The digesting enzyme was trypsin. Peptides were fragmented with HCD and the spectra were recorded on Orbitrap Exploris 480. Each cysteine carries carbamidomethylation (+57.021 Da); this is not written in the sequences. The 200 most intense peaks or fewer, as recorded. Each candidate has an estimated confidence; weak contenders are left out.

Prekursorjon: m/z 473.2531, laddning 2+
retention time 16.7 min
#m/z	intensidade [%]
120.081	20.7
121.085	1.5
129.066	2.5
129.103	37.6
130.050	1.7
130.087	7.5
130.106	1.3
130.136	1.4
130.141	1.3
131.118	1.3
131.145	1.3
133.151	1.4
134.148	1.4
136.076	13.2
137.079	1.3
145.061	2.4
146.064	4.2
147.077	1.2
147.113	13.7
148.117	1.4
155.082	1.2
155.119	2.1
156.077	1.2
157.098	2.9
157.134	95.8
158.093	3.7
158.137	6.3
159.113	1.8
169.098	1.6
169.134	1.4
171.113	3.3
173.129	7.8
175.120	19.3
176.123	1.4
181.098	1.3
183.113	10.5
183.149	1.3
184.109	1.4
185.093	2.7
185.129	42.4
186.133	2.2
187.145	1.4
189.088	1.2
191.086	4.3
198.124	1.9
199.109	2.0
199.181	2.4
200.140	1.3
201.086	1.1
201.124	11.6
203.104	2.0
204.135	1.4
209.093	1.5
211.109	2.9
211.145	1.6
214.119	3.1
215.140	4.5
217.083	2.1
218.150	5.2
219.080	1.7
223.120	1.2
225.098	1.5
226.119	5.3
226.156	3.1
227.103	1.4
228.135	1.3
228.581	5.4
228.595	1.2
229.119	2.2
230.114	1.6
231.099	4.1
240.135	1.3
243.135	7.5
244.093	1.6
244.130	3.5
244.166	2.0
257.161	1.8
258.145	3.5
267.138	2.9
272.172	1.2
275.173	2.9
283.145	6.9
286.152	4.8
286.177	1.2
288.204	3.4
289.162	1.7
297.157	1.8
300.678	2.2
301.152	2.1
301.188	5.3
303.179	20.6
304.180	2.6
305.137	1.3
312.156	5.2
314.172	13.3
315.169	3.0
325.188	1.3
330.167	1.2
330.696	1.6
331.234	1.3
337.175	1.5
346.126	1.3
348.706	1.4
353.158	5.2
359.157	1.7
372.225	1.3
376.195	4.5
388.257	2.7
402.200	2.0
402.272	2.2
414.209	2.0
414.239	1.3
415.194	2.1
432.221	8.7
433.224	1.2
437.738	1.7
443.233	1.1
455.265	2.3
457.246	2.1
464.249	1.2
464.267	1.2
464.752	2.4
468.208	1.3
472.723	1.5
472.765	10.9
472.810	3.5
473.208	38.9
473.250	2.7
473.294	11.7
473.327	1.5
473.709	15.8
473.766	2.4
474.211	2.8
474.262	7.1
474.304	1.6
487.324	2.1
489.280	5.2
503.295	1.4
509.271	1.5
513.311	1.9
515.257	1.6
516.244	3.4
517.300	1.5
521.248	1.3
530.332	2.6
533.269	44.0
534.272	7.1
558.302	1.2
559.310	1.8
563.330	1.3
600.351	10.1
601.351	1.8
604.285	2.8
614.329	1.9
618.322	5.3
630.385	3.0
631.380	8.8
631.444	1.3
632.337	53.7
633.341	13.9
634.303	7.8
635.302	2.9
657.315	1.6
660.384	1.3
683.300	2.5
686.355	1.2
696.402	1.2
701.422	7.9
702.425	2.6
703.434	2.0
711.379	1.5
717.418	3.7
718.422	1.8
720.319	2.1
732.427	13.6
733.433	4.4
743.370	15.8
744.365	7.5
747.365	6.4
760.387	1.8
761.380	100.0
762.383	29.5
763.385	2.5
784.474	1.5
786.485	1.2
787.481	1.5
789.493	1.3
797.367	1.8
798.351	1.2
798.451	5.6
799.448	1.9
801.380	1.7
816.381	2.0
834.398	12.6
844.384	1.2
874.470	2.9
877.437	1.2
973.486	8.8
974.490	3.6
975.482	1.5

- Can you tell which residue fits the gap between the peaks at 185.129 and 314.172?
  For a gap of 129.043, the match is glutamate (E), with residue mass 129.043.

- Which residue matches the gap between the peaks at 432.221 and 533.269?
  The gap amounts to 101.048; the matching residue is threonine (T) at residue mass 101.048.

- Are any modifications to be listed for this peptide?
  No, there is none to report.

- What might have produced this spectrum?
  ALEVTEQR [confident]

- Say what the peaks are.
  157.13 -> a2, 158.09 -> y1-NH3, 158.14 -> a2 iso1, 173.13 -> int. VT-CO, 175.12 -> y1, 176.12 -> y1 iso1, 183.11 -> int. VT-H2O, 185.13 -> b2, 186.13 -> b2 iso1, 201.12 -> int. VT, 203.10 -> int. TE-CO, 211.11 -> int. EV-H2O, 215.14 -> int. LE-CO, 229.12 -> int. EV, 231.10 -> int. TE, 243.14 -> int. LE, 267.14 -> y4²⁺, 286.15 -> y2-NH3, 286.18 -> a3, 303.18 -> y2, 304.18 -> y2 iso1, 312.16 -> int. EVT-H2O, 314.17 -> b3, 330.17 -> int. EVT, 359.16 -> int. TEQ, 414.21 -> y3-H2O, 415.19 -> y3-NH3, 432.22 -> y3, 433.22 -> y3 iso1, 437.74 -> y7²⁺, 464.25 -> precursor-H2O²⁺, 515.26 -> y4-H2O, 516.24 -> y4-NH3, 533.27 -> y4, 534.27 -> y4 iso1, 614.33 -> y5-H2O, 632.34 -> y5, 633.34 -> y5 iso1, 743.37 -> y6-H2O, 761.38 -> y6, 762.38 -> y6 iso1, 763.39 -> y6 iso2, 874.47 -> y7

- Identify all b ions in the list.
  b2 and b3.

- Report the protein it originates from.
  Isoform 3 of Ninein (NIN, Q8N4C6-10), residues 2071 to 2078.

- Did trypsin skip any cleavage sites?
  It has none.